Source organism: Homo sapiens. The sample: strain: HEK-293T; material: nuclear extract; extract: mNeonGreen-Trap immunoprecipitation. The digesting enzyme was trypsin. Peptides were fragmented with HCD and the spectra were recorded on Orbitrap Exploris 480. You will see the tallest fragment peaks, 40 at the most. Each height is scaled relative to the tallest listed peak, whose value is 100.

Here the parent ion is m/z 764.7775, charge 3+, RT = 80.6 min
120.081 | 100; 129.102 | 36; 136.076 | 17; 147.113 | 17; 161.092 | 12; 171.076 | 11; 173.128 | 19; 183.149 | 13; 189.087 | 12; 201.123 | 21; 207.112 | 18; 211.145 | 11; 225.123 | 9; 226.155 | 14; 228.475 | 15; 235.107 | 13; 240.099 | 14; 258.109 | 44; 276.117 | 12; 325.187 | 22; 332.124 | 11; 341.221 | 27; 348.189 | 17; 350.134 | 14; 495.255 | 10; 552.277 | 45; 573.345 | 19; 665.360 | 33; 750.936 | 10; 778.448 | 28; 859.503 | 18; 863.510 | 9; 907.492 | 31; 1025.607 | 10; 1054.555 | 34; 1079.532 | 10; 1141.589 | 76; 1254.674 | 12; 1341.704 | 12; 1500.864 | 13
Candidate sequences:
1. [Acetyl]-SLPLNPKPFLNGLTGKPVMVK (90%)
PTMs: acetylation on the N-terminus | Chemical formula: C107H178N26O27S | Calculated monoisotopic mass: 2291.3075 Da | Mass error: +1.4 ppm | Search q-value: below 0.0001 | From protein: Small nuclear ribonucleoprotein F (SNRPF, P62306) | Organism: Homo sapiens
Assignments: 147.113 y1 +K | 573.345 y5 | 859.503 y8 +TGK | 1500.864 y14 | 750.936 y14++ | 863.510 y16++ +PK | 1025.607 y19++ +PLN | 129.102 y1-H2O | 225.123 b2-H2O | 325.187 internal PLN | 120.081 imm. F
Probably co-isolated: TSSISFEILGFNSK/2 at m/z 765.40, with 189.087 b2 | 276.117 b3 | 348.189 y3 | 495.255 y4 | 552.277 y5 | 665.360 y6 | 778.448 y7 | 907.492 y8 | 1054.555 y9 | 1141.589 y10 | 1254.674 y11 | 1341.704 y12